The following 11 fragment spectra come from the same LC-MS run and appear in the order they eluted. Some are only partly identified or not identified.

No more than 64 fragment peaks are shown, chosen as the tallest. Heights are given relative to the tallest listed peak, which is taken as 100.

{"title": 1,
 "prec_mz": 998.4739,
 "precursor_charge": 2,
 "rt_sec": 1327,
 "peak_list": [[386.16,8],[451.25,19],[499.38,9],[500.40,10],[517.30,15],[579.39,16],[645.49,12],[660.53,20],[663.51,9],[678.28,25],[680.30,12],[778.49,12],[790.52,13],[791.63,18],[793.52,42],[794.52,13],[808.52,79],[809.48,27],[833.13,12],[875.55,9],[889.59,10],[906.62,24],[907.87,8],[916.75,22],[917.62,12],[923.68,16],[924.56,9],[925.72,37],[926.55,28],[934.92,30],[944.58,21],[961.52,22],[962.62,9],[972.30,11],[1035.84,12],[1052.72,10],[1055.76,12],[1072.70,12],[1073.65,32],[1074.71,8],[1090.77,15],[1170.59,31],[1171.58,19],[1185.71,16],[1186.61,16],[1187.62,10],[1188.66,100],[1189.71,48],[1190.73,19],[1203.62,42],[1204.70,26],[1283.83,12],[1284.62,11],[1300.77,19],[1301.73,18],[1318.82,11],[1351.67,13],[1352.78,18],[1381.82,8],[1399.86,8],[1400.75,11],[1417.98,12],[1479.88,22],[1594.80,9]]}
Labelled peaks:
* 451.25 = b4
* 499.38 = y4-H2O
* 517.30 = y4
* 579.39 = b5
* 645.49 = y5
* 660.53 = b6-H2O
* 790.52 = y6-H2O
* 793.52 = b7
* 794.52 = b7 13C
* 808.52 = y6
* 809.48 = y6 13C
* 889.59 = b8-NH3
* 906.62 = b8
* 923.68 = y7
* 924.56 = y7 13C
* 925.72 = b15^2+
* 1073.65 = b9
* 1074.71 = b9 13C
* 1170.59 = b10-H2O
* 1188.66 = b10
* 1189.71 = b10 13C
* 1203.62 = y9
* 1204.70 = y9 13C
* 1351.67 = b11
* 1399.86 = y11-H2O
* 1479.88 = b12
Sequences that fit: {"ALEHKVDLEDYKNQQK and a calcium ion in place of two protons (+37.947 Da), position not fixed by the fragments": "good"}

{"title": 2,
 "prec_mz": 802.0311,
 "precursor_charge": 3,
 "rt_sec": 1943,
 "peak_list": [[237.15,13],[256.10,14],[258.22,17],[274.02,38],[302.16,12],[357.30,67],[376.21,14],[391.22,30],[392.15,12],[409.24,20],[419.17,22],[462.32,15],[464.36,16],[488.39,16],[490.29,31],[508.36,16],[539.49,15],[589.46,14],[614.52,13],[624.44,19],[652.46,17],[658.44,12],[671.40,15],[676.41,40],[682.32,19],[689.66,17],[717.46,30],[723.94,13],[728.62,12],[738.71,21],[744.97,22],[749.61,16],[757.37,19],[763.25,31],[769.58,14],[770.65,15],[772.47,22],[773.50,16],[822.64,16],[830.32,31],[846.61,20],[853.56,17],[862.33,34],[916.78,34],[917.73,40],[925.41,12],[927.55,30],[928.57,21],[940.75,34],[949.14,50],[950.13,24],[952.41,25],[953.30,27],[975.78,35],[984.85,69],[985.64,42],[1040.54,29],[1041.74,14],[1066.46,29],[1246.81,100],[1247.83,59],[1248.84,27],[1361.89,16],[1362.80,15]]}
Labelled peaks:
* 256.10 = b3-H2O
* 258.22 = y2-NH3
* 274.02 = b3
* 376.21 = y3
* 409.24 = a4
* 419.17 = b4-H2O
* 464.36 = y7^2+
* 490.29 = b5-H2O
* 508.36 = b5
* 539.49 = y4
* 658.44 = y5-H2O
* 676.41 = y5
* 682.32 = b6
* 689.66 = y11^2+
* 744.97 = y18^3+
* 763.25 = y12^2+ or b7-H2O
* 772.47 = y6-H2O
* 862.33 = y14^2+ or b8-H2O
* 927.55 = y7
* 928.57 = y7 13C
* 949.14 = y15^2+
* 984.85 = y16^2+
* 1040.54 = y8
* 1066.46 = y17^2+
Sequences that fit: {"GDTYAC[Propionamide]VVM[Oxidation]HEALHNHYTQK": "fair"}

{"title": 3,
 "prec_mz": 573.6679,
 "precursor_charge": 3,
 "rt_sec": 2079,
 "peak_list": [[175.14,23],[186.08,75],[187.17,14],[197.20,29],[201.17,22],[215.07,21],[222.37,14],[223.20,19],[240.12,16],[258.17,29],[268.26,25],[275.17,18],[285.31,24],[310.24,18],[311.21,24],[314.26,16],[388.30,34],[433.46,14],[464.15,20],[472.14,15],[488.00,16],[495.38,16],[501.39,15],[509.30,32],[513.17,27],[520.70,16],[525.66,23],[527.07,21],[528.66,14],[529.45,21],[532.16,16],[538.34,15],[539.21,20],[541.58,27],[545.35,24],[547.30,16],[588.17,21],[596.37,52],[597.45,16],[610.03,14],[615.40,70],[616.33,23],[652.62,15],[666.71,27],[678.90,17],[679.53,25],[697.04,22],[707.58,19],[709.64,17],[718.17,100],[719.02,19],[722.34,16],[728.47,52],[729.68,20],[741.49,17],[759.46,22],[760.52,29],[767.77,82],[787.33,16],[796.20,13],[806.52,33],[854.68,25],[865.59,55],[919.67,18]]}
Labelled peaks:
* 258.17 = y2-NH3
* 268.26 = b2-NH3
* 275.17 = y2
* 285.31 = b2
* 388.30 = y3
* 433.46 = y7^2+
* 501.39 = y4
* 509.30 = b4-H2O
* 610.03 = b10^2+
* 615.40 = y5
* 616.33 = y5 13C
* 666.71 = b11^2+
* 718.17 = y12^2+
* 728.47 = y6
* 767.77 = y13^2+
* 865.59 = y7
Sequences that fit: {"K[Carbamidomethyl]VIEQAQHINLLQK": "tentative", "[Carbamidomethyl]-KVIEQAQHINLLQK": "speculative"}
Too few site-determining ions to place the modification firmly.

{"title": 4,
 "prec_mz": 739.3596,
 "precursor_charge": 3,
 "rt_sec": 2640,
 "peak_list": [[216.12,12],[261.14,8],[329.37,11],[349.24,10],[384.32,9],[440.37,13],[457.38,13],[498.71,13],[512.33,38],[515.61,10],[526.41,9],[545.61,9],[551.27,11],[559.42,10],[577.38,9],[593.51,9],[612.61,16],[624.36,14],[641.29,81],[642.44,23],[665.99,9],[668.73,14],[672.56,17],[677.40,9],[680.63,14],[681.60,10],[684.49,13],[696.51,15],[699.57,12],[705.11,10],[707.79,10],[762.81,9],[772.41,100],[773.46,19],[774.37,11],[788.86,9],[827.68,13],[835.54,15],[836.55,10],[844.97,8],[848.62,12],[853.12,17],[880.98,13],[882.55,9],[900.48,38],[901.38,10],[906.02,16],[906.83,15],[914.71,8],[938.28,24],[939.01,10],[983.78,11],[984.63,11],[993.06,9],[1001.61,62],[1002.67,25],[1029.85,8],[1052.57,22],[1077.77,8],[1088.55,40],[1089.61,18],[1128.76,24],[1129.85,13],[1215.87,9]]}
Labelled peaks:
* 329.37 = b3
* 349.24 = y2
* 440.37 = b4-NH3
* 457.38 = b4
* 512.33 = y3
* 515.61 = b9^2+
* 641.29 = y4
* 642.44 = y4 13C
* 772.41 = y5
* 773.46 = y5 13C
* 827.68 = b7
* 853.12 = b15^2+
* 900.48 = y6
* 901.38 = y6 13C
* 914.71 = b8
* 1088.55 = y8
* 1089.61 = y8 13C
* 1128.76 = b10
* 1129.85 = b10 13C
* 1215.87 = b11
Sequences that fit: {"SKIQKLESDVSTQMEYC[Carbamidomethyl]R[Methyl]": "fair", "SKIQKLESDVSTQME[Methyl]YC[Carbamidomethyl]R": "speculative"}
Too few site-determining ions to place the modification firmly.

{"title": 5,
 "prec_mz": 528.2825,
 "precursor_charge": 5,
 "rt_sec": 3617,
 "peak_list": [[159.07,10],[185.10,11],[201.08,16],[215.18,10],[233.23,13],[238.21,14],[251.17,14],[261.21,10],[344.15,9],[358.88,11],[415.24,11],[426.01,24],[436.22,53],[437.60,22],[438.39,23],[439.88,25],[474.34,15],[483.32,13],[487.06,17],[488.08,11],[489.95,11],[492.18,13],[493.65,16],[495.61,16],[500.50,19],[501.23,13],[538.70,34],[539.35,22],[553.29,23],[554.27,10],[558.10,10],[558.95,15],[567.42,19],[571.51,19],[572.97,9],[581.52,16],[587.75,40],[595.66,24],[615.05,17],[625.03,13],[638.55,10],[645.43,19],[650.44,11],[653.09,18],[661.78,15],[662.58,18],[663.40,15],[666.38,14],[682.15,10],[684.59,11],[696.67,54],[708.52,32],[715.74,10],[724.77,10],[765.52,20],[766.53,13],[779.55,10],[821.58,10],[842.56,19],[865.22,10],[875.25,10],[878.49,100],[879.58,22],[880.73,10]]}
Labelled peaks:
* 439.88 = b8^2+
* 538.70 = y9^2+
* 553.29 = y4
* 554.27 = y4 13C
* 567.42 = b11^2+
* 587.75 = y16^3+
* 650.44 = b6
* 696.67 = y12^2+
* 765.52 = b7
* 766.53 = b7 13C
* 878.49 = b8
* 879.58 = b8 13C
Sequences that fit: {"[Carbamidomethyl]-AVGHLDDLPGTLSDLSDLHAHKLR": "speculative", "AVGH[Carbamidomethyl]LDDLPGTLSDLSDLHAHKLR": "speculative", "AVGHLD[Carbamidomethyl]DLPGTLSDLSDLHAHKLR": "speculative"}
Too few site-determining ions to place the modification firmly.

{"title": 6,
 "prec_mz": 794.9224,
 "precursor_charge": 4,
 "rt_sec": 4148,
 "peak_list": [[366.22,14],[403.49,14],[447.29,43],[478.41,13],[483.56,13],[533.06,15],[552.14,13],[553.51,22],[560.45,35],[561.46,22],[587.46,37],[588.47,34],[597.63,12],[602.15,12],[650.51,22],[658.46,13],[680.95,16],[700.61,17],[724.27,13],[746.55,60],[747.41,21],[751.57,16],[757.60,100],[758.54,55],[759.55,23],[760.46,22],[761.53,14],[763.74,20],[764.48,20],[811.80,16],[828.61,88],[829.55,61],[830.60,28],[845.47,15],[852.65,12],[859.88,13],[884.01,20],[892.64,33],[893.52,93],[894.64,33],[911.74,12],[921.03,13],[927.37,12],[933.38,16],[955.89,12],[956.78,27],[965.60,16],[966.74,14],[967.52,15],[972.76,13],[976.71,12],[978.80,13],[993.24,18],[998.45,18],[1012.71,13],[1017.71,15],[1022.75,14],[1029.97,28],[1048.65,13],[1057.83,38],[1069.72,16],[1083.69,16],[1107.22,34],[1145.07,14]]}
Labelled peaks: no assignments
Sequences that fit: unknown

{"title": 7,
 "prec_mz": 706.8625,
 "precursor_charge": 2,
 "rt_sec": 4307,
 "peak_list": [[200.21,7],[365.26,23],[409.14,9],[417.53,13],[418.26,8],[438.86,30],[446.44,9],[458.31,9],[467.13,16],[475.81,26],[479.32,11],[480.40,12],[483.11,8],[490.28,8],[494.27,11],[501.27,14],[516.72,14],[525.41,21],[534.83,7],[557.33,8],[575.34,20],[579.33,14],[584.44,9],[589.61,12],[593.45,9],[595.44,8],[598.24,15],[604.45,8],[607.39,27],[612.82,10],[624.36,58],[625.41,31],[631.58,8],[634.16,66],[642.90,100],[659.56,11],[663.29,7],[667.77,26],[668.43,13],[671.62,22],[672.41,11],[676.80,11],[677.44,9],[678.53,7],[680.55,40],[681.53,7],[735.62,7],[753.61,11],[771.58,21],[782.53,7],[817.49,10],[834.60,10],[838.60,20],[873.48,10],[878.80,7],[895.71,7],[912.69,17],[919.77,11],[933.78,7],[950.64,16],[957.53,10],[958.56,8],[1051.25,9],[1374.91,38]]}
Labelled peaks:
* 365.26 = y3
* 438.86 = b7^2+
* 480.40 = y4
* 494.27 = b4
* 534.83 = y9-H2O^2+
* 579.33 = a5
* 593.45 = y10^2+
* 607.39 = b5
* 634.16 = b11^2+
* 919.77 = y8
Sequences that fit: {"NIVEILRGDFAK plus a calcium ion in place of two protons (+37.947 Da), site not determined": "good"}

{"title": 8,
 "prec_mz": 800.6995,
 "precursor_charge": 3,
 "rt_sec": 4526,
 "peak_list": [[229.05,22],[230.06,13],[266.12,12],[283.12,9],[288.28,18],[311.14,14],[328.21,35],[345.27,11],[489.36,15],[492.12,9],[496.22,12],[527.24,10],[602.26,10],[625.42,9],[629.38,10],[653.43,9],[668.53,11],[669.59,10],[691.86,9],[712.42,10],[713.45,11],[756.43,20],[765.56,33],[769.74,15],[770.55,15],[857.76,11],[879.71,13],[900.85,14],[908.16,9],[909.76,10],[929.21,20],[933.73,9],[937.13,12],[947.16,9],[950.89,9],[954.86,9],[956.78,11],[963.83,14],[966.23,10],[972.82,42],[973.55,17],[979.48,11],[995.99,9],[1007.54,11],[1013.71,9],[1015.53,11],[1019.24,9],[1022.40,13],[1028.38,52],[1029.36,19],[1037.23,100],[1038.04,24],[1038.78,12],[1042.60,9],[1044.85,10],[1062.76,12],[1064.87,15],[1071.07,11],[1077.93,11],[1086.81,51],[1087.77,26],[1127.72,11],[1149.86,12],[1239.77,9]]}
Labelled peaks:
* 229.05 = b2
* 311.14 = b3-NH3
* 328.21 = b3
* 489.36 = y4
* 527.24 = b5-NH3
* 625.42 = b6-H2O or y10-H2O^2+
* 712.42 = b7-H2O or y12-H2O^2+
* 765.56 = y6
* 879.71 = y15^2+
* 929.21 = y16^2+
* 956.78 = b17^2+
* 972.82 = y17^2+
* 1037.23 = y18^2+
* 1071.07 = b19^2+
* 1086.81 = y19^2+
* 1127.72 = b20^2+
Sequences that fit: {"NNVESVSQTSSSTFEYITQLK with a calcium ion in place of two protons (+37.947 Da); the site is not settled": "tentative"}

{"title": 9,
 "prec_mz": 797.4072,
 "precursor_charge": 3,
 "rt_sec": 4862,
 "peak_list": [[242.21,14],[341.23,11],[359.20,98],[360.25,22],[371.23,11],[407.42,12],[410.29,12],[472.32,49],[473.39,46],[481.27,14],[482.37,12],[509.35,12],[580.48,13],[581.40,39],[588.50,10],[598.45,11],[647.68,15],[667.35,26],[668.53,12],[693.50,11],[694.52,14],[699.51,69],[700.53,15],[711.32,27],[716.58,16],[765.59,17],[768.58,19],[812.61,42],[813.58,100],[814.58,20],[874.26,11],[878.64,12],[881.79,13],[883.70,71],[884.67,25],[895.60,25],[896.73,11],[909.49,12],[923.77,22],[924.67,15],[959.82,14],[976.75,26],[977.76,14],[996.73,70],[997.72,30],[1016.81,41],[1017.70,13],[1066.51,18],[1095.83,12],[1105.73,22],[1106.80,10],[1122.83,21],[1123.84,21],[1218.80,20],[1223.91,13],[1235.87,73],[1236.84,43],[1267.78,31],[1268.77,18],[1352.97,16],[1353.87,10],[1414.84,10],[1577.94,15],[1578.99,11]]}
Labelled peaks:
* 242.21 = b3-H2O
* 341.23 = b4-H2O
* 359.20 = b4
* 407.42 = y7^2+
* 588.50 = y5
* 711.32 = y18^3+
* 716.58 = y6
* 813.58 = y7
* 814.58 = y7 13C
* 874.26 = y14^2+
* 923.77 = y15^2+
* 959.82 = b17^2+
* 976.75 = y8
* 977.76 = y8 13C
* 1016.81 = y17^2+ or b10
* 1066.51 = y18^2+
* 1105.73 = y9-H2O
* 1106.80 = y9-H2O 13C
* 1122.83 = b20^2+
* 1123.84 = y9
* 1267.78 = b12
* 1268.77 = b12 13C
* 1414.84 = b13
* 1577.94 = b14
* 1578.99 = b14 13C
Sequences that fit: {"TGTVSVVC[Carbamidomethyl]LVNDFYPKDINVK with a sodium ion in place of a proton (+21.982 Da) (unlocalised)": "good"}

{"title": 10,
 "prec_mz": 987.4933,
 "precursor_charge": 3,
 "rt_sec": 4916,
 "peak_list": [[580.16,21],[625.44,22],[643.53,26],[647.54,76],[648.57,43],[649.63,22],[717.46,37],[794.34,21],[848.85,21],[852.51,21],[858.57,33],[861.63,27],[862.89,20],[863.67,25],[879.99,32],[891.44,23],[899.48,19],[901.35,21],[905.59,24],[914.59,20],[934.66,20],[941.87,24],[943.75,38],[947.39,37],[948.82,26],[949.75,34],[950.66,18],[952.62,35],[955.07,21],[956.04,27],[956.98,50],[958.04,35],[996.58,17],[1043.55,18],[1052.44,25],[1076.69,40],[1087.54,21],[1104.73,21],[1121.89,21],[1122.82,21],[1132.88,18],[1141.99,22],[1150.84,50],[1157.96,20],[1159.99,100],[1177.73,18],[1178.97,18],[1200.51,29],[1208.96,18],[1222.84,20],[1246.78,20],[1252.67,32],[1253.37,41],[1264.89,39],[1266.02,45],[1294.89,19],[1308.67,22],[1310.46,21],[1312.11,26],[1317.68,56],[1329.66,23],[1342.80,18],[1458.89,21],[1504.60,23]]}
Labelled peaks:
* 625.44 = b6-H2O
* 643.53 = b6
* 858.57 = y6 or b8
* 914.59 = y14^2+
* 949.75 = y24^3+
* 1052.44 = y17^2+ or b19^2+
* 1087.54 = y8
* 1159.99 = y19^2+
* 1252.67 = y21^2+
Sequences that fit: {"NNVESVSQTSSSTFEYITQLK[Carbamidomethyl]NIWK": "speculative"}

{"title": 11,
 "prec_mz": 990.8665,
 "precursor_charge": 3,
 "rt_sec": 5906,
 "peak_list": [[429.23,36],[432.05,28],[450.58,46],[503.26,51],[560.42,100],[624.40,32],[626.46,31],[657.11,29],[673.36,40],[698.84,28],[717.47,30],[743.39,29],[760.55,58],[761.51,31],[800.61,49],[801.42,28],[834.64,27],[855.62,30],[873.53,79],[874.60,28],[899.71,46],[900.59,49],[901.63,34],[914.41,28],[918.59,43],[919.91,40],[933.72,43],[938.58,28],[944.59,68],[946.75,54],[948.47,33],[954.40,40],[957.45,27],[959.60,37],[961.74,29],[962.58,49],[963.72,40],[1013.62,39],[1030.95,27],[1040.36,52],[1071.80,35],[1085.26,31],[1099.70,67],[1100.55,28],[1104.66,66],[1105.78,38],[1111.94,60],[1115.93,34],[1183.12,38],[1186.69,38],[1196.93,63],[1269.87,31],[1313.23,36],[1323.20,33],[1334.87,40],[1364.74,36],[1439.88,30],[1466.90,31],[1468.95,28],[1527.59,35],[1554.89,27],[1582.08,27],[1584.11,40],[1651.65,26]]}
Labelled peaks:
* 503.26 = y4
* 560.42 = y5
* 673.36 = y6
* 743.39 = y7-NH3
* 760.55 = y7
* 761.51 = y7 13C
* 855.62 = y8-H2O or b9-H2O
* 873.53 = y8 or b9
* 944.59 = y9
* 1013.62 = b21^2+
* 1040.36 = b22-H2O^2+ or y21-H2O^2+
* 1099.70 = b11
* 1100.55 = b11 13C
* 1186.69 = b12
* 1196.93 = b25-H2O^2+
* 1269.87 = b27^2+
* 1468.95 = y15-H2O
* 1554.89 = a16
Sequences that fit: {"SGESPTTNVLLSPLSVATALSALSLGAEQR with an M+1 precursor": "good"}

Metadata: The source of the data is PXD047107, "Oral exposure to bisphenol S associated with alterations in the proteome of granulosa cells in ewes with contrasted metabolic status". This sample is of Ovis aries origin. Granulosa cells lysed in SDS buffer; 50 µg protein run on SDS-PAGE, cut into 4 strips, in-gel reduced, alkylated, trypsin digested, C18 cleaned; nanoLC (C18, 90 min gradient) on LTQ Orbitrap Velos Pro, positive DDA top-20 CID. Experimental condition: strain: Ile-de-France; material: granulosa cells from preovulatory follicles; fraction: gel band 3. Protease: trypsin. Instrument used: LTQ Orbitrap Velos. Fragment masses are of low resolution, good to about 0.5 m/z.